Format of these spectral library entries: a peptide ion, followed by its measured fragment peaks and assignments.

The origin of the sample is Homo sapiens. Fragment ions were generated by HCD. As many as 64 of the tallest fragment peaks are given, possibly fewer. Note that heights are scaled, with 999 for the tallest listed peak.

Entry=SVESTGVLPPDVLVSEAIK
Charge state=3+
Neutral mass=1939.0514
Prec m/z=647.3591
# m/z (Th),Relative intensity,label
120.081,36,
129.103,144,y1-H2O
130.087,98,y1-NH3
136.076,66,
147.113,140,y1
159.113,320,a2
183.150,44,LP-CO internal
185.165,34,VL-CO internal
187.108,158,b2
211.144,41,LP internal
213.088,105,PD internal
213.160,40,VL internal
217.082,38,ES internal
228.098,31,
258.145,45,TGV internal
260.197,54,y2
288.119,71,SEA internal
310.141,186,PPD internal
312.155,116,PDV internal
316.151,63,b3
327.167,56,
331.233,64,y3
345.177,55,STGV internal
357.141,40,
357.249,37,
381.214,70,
387.190,41,VSEA internal
409.209,101,PPDV internal
425.241,45,PDVL internal
428.214,35,
438.198,31,
456.209,61,
460.276,41,y4
468.208,34,
474.219,42,
500.275,41,
522.292,89,PPDVL internal
524.314,44,
525.231,124,
535.809,120,y10++
543.240,119,b6-H2O
547.308,215,y5
561.249,59,b6
569.291,39,
584.336,999,y11++
621.362,81,PPDVLV internal
624.301,94,
625.296,32,
642.311,107,b7-H2O
660.319,76,b7
708.394,31,
737.382,49,
755.391,46,b8-H2O
759.462,173,y7
773.407,59,b8
811.422,48,
837.435,72,
858.529,102,y8
908.473,95,
973.556,108,y9
1021.564,74,
1070.610,340,y10
1167.662,258,y11
1280.748,39,y12
$$$$
ID confidence: 0.99

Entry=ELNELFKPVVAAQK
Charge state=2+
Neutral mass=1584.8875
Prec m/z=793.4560
# m/z (Th),Relative intensity,label
110.437,27,
120.081,298,immonium F
129.066,54,
129.102,348,y1-H2O
130.086,215,y1-NH3
136.076,40,
140.332,34,
147.113,262,y1
154.046,34,
171.112,55,VA internal
197.129,138,PV internal
215.139,323,a2
225.123,107,b2-H2O
229.117,50,
243.133,76,b2
244.093,439,NE internal
257.162,137,y2-H2O
258.144,390,y2-NH3
259.236,53,
275.172,91,y2
276.172,62,FK internal
294.952,130,
328.079,51,
339.166,386,b3-H2O
340.152,58,b3-NH3
346.209,221,y3
357.176,322,b3
376.188,104,
385.173,65,
385.758,61,
409.060,346,
417.245,253,y4
451.190,56,
468.210,216,b4-H2O
469.442,61,
470.262,55,LNEL internal
486.220,374,b4
495.329,85,
516.313,118,y5
550.844,88,y10++
581.290,115,b5-H2O
582.284,76,b5-NH3
599.301,111,b5
603.575,72,
615.368,88,y11++
672.385,194,y12++
712.434,999,y7
746.381,65,b6
784.448,353,p-H2O++
784.944,403,p-NH3++
785.435,227,
840.525,458,y8
987.601,674,y9
990.495,103,
1003.638,83,
1079.562,87,
1099.558,217,
1100.690,94,y10
1311.725,205,b12
1631.400,83,
$$$$
ID confidence: 0.99

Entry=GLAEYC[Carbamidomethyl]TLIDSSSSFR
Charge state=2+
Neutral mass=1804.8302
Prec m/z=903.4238
# m/z (Th),Relative intensity,label
101.071,47,
120.081,76,immonium F
136.076,142,immonium Y
143.118,201,a2
171.113,382,b2
173.129,51,
175.119,96,y1
187.144,435,TL-CO internal
197.129,77,TL-H2O internal
201.087,320,AE internal
201.123,95,ID-CO internal
215.139,274,TL internal
229.118,60,ID internal
242.150,421,b3
298.176,72,
316.186,89,
324.103,54,YC[Carbamidomethyl] internal
343.198,150,a4
344.181,96,
364.149,112,AEY internal
371.192,294,b4
409.219,67,y3
421.170,52,
431.238,56,
489.234,85,
496.249,112,y4
506.262,170,y9++
516.243,49,b5-H2O
534.256,127,b5
583.283,133,y5
649.262,62,
666.291,47,a6
670.314,416,y6
694.283,58,b6
740.369,305,
767.333,50,y7-H2O
777.326,53,b7-H2O
785.341,999,y7
795.333,67,b7
880.416,65,y8-H2O
890.407,72,b8-H2O
898.425,980,y8
908.414,94,b8
910.479,60,
940.824,202,
941.155,305,
941.485,264,
977.829,50,
978.174,83,
978.498,82,
984.503,79,
1011.511,495,y9
1017.187,53,
1041.040,49,
1097.553,59,
1112.559,727,y10
1154.609,68,
1163.574,73,
1255.586,60,
1272.589,845,y11
1410.729,100,
1435.653,546,y12
1564.684,109,y13
1635.714,53,
$$$$
ID confidence: 0.99

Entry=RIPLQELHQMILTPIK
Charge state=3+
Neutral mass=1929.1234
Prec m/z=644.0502
# m/z (Th),Relative intensity,label
110.072,483,immonium H
120.081,72,
129.103,267,y1-H2O
130.087,341,y1-NH3
136.076,112,
147.113,402,y1
173.129,86,
175.119,59,b3-H2O++
183.149,309,IP-CO internal
197.129,50,LT-H2O internal
211.144,155,IP internal
215.140,45,LT internal
242.200,60,a2
249.099,43,
251.151,135,LH internal
260.197,99,y2
266.125,115,HQ internal
270.193,152,b2
312.192,55,LTP internal
357.250,640,y3
369.219,57,b6++
373.190,61,QMI internal
379.209,46,LHQ internal
458.298,174,y4
480.339,128,
494.292,252,b8++
502.805,212,
510.249,63,LHQM internal
540.815,83,y9++
544.323,69,
549.812,65,b9-NH3++
558.320,959,b9++
571.382,92,y5
608.389,174,b5
609.843,83,
614.835,43,b10-H2O++
615.328,60,b10-NH3++
623.336,68,
623.841,707,b10++
657.873,44,
658.370,48,
666.383,172,
671.872,69,b11-NH3++
680.383,447,b11++
684.467,122,y6
706.372,70,
709.437,261,a6
720.408,63,b6-NH3
724.384,49,
736.924,150,b12++
737.431,999,b6
769.928,49,
770.434,63,
778.443,224,b13-H2O++
815.507,260,y7
822.521,211,a7
850.516,684,b7
888.441,111,
925.558,54,y8-H2O
926.541,127,y8-NH3
943.568,263,y8
959.587,47,
987.575,293,b8
1080.623,88,y9
$$$$
ID confidence: 0.99

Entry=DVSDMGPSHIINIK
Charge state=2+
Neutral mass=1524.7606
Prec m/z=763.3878
# m/z (Th),Relative intensity,label
110.071,77,immonium H
113.224,29,
120.081,65,
127.087,32,
129.102,201,y1-H2O
130.086,58,y1-NH3
136.076,430,
147.112,244,y1
150.242,31,
167.999,40,
168.632,38,
169.097,61,
187.108,999,a2
215.103,502,b2
219.100,46,
253.119,83,
260.197,100,y2
296.803,43,
351.171,54,
373.431,48,
374.240,326,y3
399.152,80,b4-H2O
412.270,58,
417.163,269,b4
447.226,55,
449.130,62,
461.279,71,y8++
487.324,209,y4
489.793,90,y9++
492.258,109,
514.883,58,
555.309,288,y10++
612.817,78,y11++
635.333,83,
656.343,367,y12++
662.359,79,PSHIIN internal
712.265,64,
719.400,66,
737.468,86,y6
775.448,71,
797.367,83,
832.469,97,
921.551,389,y8
926.360,93,b9
933.551,79,
963.503,82,
976.160,79,
978.574,501,y9
1109.615,106,y10
1224.660,64,
1266.576,118,b12
1379.634,87,
$$$$
ID confidence: 0.99